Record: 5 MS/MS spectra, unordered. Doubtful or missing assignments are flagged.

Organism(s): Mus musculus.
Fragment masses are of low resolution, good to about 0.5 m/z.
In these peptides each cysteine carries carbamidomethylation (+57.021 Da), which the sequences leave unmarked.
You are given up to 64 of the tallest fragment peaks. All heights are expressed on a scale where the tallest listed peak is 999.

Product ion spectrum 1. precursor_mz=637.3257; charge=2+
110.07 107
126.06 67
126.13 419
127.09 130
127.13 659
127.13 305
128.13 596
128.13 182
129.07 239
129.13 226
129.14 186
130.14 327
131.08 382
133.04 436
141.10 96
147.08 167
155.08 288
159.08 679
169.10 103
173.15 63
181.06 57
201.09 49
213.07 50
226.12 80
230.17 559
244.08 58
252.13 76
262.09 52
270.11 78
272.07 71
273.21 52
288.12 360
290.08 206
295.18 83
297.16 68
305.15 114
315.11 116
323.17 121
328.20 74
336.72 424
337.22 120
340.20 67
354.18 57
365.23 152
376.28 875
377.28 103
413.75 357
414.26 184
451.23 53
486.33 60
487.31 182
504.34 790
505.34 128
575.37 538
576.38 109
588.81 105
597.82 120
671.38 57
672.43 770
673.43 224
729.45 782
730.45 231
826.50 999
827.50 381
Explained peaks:
* 131.08 = a2
* 141.10 = b2-H2O
* 159.08 = b2
* 244.08 = a3
* 270.11 = y2-H2O
* 272.07 = b3
* 288.12 = y2
* 671.38 = b6
Peptide matches:
1. ASLRDQGPCLR isolated at M+1	less likely
2. ASLRDQ(deam)GPCLR	less likely

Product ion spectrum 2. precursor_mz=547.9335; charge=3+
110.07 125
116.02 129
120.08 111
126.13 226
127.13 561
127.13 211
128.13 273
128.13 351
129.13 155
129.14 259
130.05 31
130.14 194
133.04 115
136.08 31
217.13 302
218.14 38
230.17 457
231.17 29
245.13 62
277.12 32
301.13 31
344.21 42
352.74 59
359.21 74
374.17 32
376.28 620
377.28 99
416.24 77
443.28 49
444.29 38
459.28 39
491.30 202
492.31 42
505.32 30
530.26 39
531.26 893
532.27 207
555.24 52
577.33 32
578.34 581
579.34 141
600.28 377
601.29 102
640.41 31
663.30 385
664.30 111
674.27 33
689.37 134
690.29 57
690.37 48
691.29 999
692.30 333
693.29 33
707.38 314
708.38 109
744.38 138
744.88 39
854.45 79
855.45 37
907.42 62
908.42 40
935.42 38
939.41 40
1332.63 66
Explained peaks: no assignments
Peptide matches: unidentified

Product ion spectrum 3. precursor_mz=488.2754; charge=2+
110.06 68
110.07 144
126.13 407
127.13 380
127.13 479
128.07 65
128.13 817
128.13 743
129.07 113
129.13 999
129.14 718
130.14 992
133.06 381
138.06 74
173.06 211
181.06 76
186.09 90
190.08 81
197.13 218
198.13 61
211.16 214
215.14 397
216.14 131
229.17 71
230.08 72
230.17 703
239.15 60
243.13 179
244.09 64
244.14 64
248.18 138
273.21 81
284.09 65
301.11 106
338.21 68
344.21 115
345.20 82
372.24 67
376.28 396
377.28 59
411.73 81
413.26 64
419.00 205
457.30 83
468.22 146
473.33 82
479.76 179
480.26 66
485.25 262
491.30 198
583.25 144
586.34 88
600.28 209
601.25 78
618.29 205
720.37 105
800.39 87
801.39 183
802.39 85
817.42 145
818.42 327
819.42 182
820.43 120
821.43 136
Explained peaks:
* 129.13 = y1-H2O
* 230.08 = y2-H2O
* 248.18 = y2
* 344.21 = a3
* 372.24 = b3
* 376.28 = y3
* 377.28 = y3 M+1
* 468.22 = b4-NH3
* 473.33 = y4-H2O
* 485.25 = b4
* 491.30 = y4
* 583.25 = b5-NH3
* 586.34 = y5-H2O
* 600.28 = b5
* 601.25 = b5 M+1
Peptide matches:
1. KN(deam)QLN(deam)KTK	more likely than not
2. KNQ(deam)LN(deam)KTK	less likely

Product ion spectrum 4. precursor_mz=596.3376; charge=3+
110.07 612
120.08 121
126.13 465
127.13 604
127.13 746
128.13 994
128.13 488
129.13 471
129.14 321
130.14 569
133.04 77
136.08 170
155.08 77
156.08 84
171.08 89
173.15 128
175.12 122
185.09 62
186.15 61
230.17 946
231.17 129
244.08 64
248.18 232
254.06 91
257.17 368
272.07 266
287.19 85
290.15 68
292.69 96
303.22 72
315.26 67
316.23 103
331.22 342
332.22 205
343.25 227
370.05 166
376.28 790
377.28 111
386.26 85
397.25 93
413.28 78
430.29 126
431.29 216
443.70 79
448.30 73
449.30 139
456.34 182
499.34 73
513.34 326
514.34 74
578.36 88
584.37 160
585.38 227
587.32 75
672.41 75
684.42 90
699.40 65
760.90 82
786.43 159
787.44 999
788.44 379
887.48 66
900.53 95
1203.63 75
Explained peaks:
* 175.12 = y1
* 303.22 = y2
* 315.26 = b3-NH3
* 413.28 = b4-H2O
* 431.29 = b4
* 672.41 = b6
* 787.44 = b7
* 788.44 = b7 M+1
* 887.48 = y7
* 900.53 = b8
Peptide matches:
1. Q(deam)TTVIQDLKTELLQR	about even
2. QTTVIQDLKTELLQ(deam)R	less likely
3. QTTVIQ(deam)DLKTELLQR	less likely
Source protein: Early endosome antigen 1 (Eea1, Q8BL66)

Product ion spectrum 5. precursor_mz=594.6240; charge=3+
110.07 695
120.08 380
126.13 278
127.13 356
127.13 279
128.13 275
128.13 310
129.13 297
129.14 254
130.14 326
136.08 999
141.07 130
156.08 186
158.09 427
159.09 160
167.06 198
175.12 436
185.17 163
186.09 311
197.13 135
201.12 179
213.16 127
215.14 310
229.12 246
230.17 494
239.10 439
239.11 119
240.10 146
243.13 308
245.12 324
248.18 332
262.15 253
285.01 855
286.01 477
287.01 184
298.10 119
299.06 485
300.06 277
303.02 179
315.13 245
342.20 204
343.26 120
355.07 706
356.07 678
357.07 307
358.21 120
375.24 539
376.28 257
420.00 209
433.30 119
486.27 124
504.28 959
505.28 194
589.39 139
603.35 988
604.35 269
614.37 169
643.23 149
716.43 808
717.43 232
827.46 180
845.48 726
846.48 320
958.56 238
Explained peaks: no assignments
Peptide matches: not identified